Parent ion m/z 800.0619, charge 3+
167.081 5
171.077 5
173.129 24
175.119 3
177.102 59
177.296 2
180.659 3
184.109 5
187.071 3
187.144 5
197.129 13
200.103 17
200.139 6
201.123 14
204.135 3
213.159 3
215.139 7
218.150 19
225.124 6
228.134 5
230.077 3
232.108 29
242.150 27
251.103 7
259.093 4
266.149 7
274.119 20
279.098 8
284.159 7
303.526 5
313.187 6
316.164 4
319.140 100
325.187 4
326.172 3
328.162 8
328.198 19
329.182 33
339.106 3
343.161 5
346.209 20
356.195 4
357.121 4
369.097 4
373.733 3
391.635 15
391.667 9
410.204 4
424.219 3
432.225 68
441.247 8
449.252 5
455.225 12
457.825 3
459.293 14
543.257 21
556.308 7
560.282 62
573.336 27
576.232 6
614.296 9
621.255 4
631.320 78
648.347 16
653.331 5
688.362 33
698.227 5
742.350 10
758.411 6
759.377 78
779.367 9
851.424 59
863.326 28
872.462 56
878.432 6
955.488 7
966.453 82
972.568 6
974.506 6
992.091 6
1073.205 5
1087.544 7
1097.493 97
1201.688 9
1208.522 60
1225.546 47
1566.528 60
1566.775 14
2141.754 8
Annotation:
y2 +AK 218.150
y3 +Q 346.209
y4 +L 459.293
y5 +N 573.336
y6 +D 688.362
y7 +Y 851.424
y8 +D 966.453
y9 +M 1097.493
y10 +Q 1225.546
b2 +(cam)-FN 319.140
b3 +L 432.225
b4 +Q 560.282
b5 +A 631.320
b6 +Q 759.377
b7 +L 872.462
y2-H2O 200.139
y2-NH3 201.123
y3-H2O 328.198
y3-NH3 329.182
y5-NH3 556.308
y10-NH3 1208.522
b4-NH3 543.257
b5-NH3 614.296
b6-NH3 742.350
a1 177.102
int(LT-CO) 187.144
int(LT-H2O) 197.129
int(QA) 200.103
int(LT) 215.139
int(NL) 228.134
int(DN) 230.077
int(LQ) 242.150
int(DY-CO) 251.103
int(DY) 279.098
int(LQA) 313.187
int(QAQ) 328.162
int(DNL) 343.161
int(NLQ) 356.195
int(LQAQ) 441.247
Plausible peptides: {"(cam)-FNLQAQLTSLQMDYDNLQAK": 0.75}
Measured neutral mass: 2397.164 Da

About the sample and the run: Organism: Schistosoma mansoni. The sample: material: esophageal fragment; time: adult, 45 days after mouse infection. Proteins were cut into peptides with trypsin.